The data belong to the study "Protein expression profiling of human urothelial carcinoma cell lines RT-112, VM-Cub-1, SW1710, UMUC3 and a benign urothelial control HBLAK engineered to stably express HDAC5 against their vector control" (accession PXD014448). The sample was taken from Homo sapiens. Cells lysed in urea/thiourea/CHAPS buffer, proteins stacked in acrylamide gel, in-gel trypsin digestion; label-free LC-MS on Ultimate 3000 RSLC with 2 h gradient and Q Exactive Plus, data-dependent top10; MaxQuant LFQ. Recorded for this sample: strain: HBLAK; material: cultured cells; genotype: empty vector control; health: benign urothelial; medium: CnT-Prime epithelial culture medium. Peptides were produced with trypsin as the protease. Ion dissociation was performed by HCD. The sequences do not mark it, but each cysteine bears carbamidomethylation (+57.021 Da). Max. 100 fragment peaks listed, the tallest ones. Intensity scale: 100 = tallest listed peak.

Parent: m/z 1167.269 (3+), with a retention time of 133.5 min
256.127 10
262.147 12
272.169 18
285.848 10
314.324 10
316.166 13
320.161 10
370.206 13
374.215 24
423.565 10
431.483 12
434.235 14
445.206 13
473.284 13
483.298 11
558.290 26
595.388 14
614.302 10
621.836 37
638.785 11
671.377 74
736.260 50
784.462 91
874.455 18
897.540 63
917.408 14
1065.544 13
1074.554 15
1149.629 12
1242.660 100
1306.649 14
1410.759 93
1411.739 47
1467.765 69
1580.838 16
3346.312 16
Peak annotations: 1242.660 = y11, 1410.759 = y13, 784.462 = b7, 671.377 = b6, 1467.765 = y14, 897.540 = b8, 736.260 = internal PFSCED, 621.836 = y11(2+), 558.290 = b5, 374.215 = y3, 874.455 = y7, 1580.838 = y15, 1074.554 = y9, 316.166 = internal PAF, 473.284 = y4, 445.206 = internal PAFE, 256.127 = internal PAS
Shortlist:
* LPAFELLIPFSCEDLSSLGPAPASLCQLVAQR (prob. 90%)
Modified residues: only the fixed ones; Monoisotopic mass: 3498.7891 Da; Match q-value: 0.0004; Protein match: NLR family member X1 (NLRX1, Q86UT6); Position in protein: 188-219; Residues whose order the peaks leave open: L1-E5, P9-S17, P20-A21, P22-A23, S24-L25, C26-L28, A30-R32